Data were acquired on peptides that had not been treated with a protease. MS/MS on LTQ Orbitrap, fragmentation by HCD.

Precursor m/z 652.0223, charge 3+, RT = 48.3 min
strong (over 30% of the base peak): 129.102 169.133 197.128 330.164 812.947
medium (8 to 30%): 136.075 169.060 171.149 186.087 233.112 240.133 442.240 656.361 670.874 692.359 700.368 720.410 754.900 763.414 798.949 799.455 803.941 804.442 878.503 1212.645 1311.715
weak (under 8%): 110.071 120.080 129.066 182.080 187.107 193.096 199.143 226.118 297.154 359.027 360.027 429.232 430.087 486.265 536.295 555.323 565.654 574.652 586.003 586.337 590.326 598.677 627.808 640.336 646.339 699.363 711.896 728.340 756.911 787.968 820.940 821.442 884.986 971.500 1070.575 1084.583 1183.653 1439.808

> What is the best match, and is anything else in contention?
GQKQIWRIEGSNKVPVD
Match probability: 99%

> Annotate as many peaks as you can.
mz,ion
169.060,b2-NH3
169.133,int VP-CO
186.087,b2
197.128,int VP
233.112,y2
297.154,b3-NH3
330.164,y3
429.232,y4
442.240,b4
555.323,b5
590.326,y15³⁺
646.339,p-NH3³⁺
699.363,b12²⁺
700.368,y12²⁺
754.900,b13-NH3²⁺
756.911,y13²⁺
763.414,b13²⁺
803.941,b14-H2O²⁺
804.442,b14-H2O²⁺+i
812.947,b14²⁺
820.940,y14²⁺
821.442,y14²⁺+i
884.986,y15²⁺